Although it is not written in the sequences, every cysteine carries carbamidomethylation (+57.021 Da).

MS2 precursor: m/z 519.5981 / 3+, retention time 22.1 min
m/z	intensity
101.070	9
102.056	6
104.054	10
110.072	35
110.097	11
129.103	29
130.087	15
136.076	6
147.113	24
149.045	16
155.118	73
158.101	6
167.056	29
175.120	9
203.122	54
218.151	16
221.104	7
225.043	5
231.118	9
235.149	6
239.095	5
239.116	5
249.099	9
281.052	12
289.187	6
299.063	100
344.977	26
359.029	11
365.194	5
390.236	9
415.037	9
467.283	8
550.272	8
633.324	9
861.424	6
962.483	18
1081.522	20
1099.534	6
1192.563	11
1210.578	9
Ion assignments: {"101.070": "immonium Q", "102.056": "immonium E", "104.054": "immonium M", "110.072": "immonium H", "129.103": "y1-18", "130.087": "y1-17", "147.113": "y1", "203.122": "a2", "218.151": "y2", "231.118": "b2", "289.187": "y3", "365.194": "int VQH", "390.236": "y4", "550.272": "y10(2+)", "633.324": "y6", "861.424": "y8", "962.483": "y9", "1081.522": "y10-18", "1099.534": "y10", "1210.578": "y11-17"}
Top candidate: VMVQHTEVNETAAK
Reliability: 0.99
Modified residues: none
Chemical formula: C65H109N19O23S
Mass error: +3.9 ppm
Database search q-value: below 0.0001

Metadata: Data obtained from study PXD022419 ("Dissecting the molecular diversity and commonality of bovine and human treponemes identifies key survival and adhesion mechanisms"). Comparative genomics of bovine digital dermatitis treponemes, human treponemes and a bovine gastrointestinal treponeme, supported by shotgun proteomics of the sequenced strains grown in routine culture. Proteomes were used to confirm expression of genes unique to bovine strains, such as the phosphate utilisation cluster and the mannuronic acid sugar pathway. Sample conditions: material: cell pellet. Enzymatic digestion was performed using trypsin. MS used: Q Exactive.